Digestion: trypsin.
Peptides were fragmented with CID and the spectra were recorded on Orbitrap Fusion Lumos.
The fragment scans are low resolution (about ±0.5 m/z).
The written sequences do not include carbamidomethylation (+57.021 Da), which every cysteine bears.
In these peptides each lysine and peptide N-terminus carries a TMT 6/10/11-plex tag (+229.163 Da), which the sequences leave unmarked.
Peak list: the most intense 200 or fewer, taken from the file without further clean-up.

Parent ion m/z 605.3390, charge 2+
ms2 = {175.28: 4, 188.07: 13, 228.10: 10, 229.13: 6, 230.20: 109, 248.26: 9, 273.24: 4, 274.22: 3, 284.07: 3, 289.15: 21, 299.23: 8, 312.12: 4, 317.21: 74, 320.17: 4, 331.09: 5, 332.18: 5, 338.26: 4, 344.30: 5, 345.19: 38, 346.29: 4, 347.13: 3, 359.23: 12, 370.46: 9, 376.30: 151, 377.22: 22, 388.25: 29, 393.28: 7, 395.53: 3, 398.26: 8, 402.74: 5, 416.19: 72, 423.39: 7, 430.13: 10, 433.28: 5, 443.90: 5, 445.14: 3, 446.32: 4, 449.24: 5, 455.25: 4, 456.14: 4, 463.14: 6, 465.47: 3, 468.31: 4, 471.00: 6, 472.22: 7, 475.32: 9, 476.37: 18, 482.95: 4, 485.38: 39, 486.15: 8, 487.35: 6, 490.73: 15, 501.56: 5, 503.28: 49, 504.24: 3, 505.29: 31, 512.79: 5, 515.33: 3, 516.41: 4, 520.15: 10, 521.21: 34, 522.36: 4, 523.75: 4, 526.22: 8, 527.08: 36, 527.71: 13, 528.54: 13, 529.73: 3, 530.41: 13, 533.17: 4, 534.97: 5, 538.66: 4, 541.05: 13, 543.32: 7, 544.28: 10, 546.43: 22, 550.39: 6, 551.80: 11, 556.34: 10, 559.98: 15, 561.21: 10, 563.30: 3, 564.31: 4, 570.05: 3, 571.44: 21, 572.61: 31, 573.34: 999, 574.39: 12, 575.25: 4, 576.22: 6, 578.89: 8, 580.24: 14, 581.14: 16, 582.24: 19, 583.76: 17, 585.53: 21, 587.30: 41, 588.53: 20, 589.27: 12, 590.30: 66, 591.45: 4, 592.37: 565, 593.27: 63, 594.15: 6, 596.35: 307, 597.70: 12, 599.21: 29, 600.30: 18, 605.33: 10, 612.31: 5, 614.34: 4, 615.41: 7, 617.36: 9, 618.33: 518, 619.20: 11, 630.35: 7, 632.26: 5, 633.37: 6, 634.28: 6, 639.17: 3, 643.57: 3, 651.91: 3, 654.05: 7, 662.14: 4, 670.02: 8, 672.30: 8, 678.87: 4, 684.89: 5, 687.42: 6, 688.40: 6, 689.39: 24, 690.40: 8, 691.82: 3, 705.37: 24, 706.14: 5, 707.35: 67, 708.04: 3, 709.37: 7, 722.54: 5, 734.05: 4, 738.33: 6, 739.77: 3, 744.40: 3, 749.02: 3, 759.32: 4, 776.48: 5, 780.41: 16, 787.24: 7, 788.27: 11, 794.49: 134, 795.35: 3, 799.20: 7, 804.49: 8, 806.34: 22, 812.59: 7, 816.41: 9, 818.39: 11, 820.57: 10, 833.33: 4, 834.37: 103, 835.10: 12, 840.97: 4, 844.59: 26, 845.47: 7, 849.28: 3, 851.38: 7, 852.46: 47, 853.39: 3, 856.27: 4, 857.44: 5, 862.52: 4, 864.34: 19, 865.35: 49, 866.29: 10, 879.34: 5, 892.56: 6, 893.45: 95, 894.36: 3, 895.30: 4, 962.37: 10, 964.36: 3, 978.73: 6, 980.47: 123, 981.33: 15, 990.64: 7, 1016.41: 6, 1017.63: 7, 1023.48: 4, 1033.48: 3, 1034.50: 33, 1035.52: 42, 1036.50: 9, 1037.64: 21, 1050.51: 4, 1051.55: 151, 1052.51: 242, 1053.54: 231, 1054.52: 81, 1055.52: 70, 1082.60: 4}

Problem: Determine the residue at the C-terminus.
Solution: Lysine, K.

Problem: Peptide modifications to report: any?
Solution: No, there is none to report.

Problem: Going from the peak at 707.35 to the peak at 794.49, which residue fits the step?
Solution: Gap of 87.14 observed, consistent with residue mass 87.03 for serine (S).

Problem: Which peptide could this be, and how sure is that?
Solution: SVSDSEK
Match probability: 0.99
Also possible: none in contention

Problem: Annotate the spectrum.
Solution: y3 = 592.37; b4 = 618.33; prec-H2O(2+) = 596.35; y1 = 376.30; y5 = 794.49; b6 = 834.37; y6 = 893.45; b1 = 317.21; b2 = 416.19; y4 = 707.35; a4 = 590.30; y3 M+1 = 593.27; b3 = 503.28; b3-H2O = 485.38; y2 = 505.29; a2 = 388.25; y4-H2O = 689.39; b5 = 705.37; y1 M+1 = 377.22; a1 = 289.15; b4 M+1 = 619.20; y4-H2O M+1 = 690.40; y6 M+1 = 894.36; b3 M+1 = 504.24; y5 M+1 = 795.35

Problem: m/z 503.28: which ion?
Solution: You are looking at b3 at m/z 503.28, which corresponds to the first 3 residues (SVS), charge 1+.

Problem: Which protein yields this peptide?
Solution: Cathepsin B (Ctsb, P00787), residues 231 to 237.

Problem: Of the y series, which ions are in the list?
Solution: y1, y2, y3, y4, y5 and y6.

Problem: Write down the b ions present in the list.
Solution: b1, b2, b3, b4, b5 and b6.